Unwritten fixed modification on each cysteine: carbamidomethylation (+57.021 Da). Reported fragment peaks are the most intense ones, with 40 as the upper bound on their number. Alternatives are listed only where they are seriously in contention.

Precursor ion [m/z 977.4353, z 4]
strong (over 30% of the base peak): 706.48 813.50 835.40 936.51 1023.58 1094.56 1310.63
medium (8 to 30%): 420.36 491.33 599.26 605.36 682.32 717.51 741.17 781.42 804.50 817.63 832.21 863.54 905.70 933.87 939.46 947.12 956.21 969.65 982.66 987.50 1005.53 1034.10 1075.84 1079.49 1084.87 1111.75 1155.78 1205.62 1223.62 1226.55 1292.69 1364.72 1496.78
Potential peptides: {"AGEPDEPNEPSKIGGATDTAETAATGESEASTETNASTGR": 0.90}
Modifications: none
Elemental formula: C155H248N46O72
Monoisotopic mass: 3905.7159 Da
Precursor error: -1.0 ppm
Share of listed intensity explained: 63%
Bond coverage: 18 of 39
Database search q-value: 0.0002
Order not shown by the fragments: A1-E6, P7-E9, P10-I13, G14-A20, G26-E27, S37-R40
Annotated peaks: 420.36 = y4, 491.33 = y5, 599.26 = b6, 605.36 = y6, 706.48 = y7, 835.40 = y8, 936.51 = y9, 939.46 = b9, 969.65 = b20++, 1005.53 = y10-H2O, 1023.58 = y10, 1034.10 = b21++, 1084.87 = b22++, 1094.56 = y11, 1155.78 = b24++, 1205.62 = y12-H2O, 1223.62 = y12, 1292.69 = y13-H2O, 1310.63 = y13, 1364.72 = b13, 1496.78 = y15

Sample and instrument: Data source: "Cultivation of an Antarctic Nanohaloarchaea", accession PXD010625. Sample details: run type: fraction series; organism: Candidatus Nanohaloarchaeum antarcticus with Halorubrum lacusprofundi (enrichment co-culture); material: cells (whole cell protein extract); extract: SDS-PAGE gel slice, in-gel trypsin digest; fraction: gel slice 95-175 kDa. Enzyme: trypsin. What were the spectra measured on? Orbitrap Fusion Lumos. Low-resolution MS/MS; allow 0.5 m/z on fragment masses.